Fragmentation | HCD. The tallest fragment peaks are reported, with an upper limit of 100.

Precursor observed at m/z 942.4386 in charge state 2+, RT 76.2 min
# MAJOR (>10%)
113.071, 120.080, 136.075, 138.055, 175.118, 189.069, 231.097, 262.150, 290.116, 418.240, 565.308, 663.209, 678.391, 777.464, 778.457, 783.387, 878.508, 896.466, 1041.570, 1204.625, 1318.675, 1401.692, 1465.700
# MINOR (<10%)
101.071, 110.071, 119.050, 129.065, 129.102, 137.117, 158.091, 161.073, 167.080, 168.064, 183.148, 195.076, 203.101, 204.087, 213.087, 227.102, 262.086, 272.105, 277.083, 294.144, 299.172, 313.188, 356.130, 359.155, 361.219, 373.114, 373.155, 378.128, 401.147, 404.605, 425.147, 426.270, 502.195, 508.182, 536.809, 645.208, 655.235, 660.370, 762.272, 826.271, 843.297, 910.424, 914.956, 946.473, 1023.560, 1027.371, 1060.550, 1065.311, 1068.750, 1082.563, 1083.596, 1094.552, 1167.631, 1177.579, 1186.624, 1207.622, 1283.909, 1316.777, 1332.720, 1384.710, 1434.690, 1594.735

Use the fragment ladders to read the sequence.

The precursor at m/z 942.4386, charge 2+, has a neutral mass of 1882.863 Da.

Reading from the C-terminal end, the y series starts at water plus a proton (19.018):
y1 175.118: +156.100 = R
y2 262.150: +87.032 = S
y3 361.219: +99.069 = V
y4 418.240: +57.021 = G
y5 565.308: +147.068 = F
y6 678.391: +113.083 = L/I
y7 777.464: +99.073 = V
y8 878.508: +101.044 = T
y9 1041.570: +163.062 = Y
y10 1204.625: +163.055 = Y
y11 1318.675: +114.050 = N
y12 1465.700: +147.025 = M(+15.99)
What is left from the last y ion to MH+: 418.17 = a gap (residues unknown)

The b ladder begins at 1.007 (a proton) and is read from the N-terminus:
b2 189.069: +188.062 = a gap (could be G + M, or S + T, in either order)
b3 290.116: +101.047 = T
b ion 843.297: +553.181 = a gap (residues unknown)

Across the two ladders, b 290.116 to the complement of y 1465.700: 129.06 = E

That gives [gap 188.062]TEM(ox)NYYTVLFGVSR; these steps do not settle the rest. Read L as L or I.

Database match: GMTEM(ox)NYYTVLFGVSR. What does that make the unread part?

188.062 Da is GM, whose residues add up to 188.062.
Calculated mass 1882.859 Da; observed 1882.863 Da.

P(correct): 0.99
Peak assignments:
y1 175.118
y2 262.150
y3 361.219
y4 418.240
y5 565.308
y6 678.391
y7 777.464
y8 878.508
y9 1041.570
y10 1204.625
y11 1318.675
y12 1465.700
b2 189.069
b3 290.116
b7 843.297
y1-NH3 158.091
y9-H2O 1023.560
y10-H2O 1186.624
b3-H2O 272.105
b4-H2O 401.147
b5-CH4SO 502.195
b6-NH3 663.209
b7-NH3 826.271
a2 161.073
internal TE-CO 203.101
internal TE-H2O 213.087
internal TE 231.097
internal M(ox)N 262.086
internal EM(ox) 277.083
internal M(ox)NY 425.147
Imm-F 120.080
Imm-Y 136.075